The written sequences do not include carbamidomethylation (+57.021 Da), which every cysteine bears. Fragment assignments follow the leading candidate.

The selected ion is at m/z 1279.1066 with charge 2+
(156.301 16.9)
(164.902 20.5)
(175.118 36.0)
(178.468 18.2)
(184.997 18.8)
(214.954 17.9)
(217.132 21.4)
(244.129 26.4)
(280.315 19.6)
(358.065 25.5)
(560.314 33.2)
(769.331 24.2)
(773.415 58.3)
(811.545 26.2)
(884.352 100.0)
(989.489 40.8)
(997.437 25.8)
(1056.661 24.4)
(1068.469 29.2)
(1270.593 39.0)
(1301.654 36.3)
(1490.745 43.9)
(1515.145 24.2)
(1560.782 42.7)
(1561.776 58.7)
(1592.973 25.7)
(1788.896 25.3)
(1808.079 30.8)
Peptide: no peptide assigned

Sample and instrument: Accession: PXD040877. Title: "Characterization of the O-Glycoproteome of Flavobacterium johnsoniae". Taxon: Flavobacterium johnsoniae UW101. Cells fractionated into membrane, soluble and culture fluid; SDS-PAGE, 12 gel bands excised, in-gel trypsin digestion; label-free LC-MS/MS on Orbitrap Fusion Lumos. Digest: trypsin. The experiment used Orbitrap Fusion Lumos as its mass spectrometer.